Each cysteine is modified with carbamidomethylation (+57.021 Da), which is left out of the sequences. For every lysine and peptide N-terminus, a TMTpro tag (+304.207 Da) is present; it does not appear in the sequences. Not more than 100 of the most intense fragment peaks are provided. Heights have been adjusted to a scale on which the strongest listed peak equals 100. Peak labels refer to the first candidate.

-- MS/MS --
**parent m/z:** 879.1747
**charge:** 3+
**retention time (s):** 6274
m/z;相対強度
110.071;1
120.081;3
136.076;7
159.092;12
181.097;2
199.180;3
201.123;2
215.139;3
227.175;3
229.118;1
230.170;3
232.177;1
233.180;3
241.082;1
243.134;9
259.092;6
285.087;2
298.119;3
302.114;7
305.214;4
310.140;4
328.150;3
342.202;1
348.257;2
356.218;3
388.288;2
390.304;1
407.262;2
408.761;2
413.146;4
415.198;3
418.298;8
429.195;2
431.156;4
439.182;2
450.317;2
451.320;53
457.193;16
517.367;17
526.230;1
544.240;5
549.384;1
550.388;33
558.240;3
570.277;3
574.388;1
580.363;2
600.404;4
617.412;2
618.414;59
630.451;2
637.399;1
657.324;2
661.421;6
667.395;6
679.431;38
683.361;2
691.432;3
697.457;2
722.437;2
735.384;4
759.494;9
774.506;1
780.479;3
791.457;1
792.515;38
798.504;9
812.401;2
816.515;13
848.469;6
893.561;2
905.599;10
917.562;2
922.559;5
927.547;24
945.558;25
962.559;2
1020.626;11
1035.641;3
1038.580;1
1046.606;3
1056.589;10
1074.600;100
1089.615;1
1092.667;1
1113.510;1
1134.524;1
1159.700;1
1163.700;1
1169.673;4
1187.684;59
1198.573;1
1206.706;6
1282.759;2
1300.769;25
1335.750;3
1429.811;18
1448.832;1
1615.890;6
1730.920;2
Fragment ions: y1 = 451.320; y2 = 550.388; y3 = 679.431; y4 = 792.515; y5 = 905.599; y6 = 1020.626; y7 = 1206.706; y8 = 1335.750; y9 = 1448.832; b1 = 418.298; b2 = 517.367; b3 = 618.414; b5 = 816.515; b6 = 945.558; b7 = 1074.600; b8 = 1187.684; b9 = 1300.769; b10 = 1429.811; b11 = 1615.890; b12 = 1730.920; y3-H2O = 661.421; y4-H2O = 774.506; b3-H2O = 600.404; b4-H2O = 697.457; b5-H2O = 798.504; b6-H2O = 927.547; b7-H2O = 1056.589; b8-H2O = 1169.673; b9-H2O = 1282.759; a1 = 390.304; a6 = 917.562; a7 = 1046.606; internal LL-CO = 199.180; internal VT = 201.123; internal EL-CO = 215.139; internal LL = 227.175; internal DI = 229.118; internal EE-H2O = 241.082; internal EL = 243.134; internal EE = 259.092; internal WD = 302.114; internal PTE-H2O = 310.140; internal PTE = 328.150; internal DII = 342.202; internal ELL = 356.218; internal EWD-H2O = 413.146; internal WDI = 415.198; internal TPTE = 429.195; internal EWD = 431.156; internal PTEE = 457.193; internal LEWD = 544.240; internal PTEEL = 570.277; internal PTEELL = 683.361; imm(W) = 159.092; whole tag = 305.214
Match: LVTPTEELLEWDIIEVK
Posterior probability: 0.99
Other possibilities: none found
Chemical formula: C110[13C]14H201N21[15N]4O36 | Calculated mass: 2634.5017 Da | Explained intensity: 86% | Bonds covered: 15 of 16 | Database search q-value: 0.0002 | Order not fixed by the main ion series: P4-T5

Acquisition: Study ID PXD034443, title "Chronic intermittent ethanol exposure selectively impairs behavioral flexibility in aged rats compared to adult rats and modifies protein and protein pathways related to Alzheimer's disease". The sample material stems from Rattus norvegicus. Sample details: material: hippocampus; time: aged (70 weeks old at start); tmt mix: ethanol gavage and water gavage rats; fraction: 1. Proteins were subjected to digestion with trypsin. Analysis was carried out on Q Exactive HF.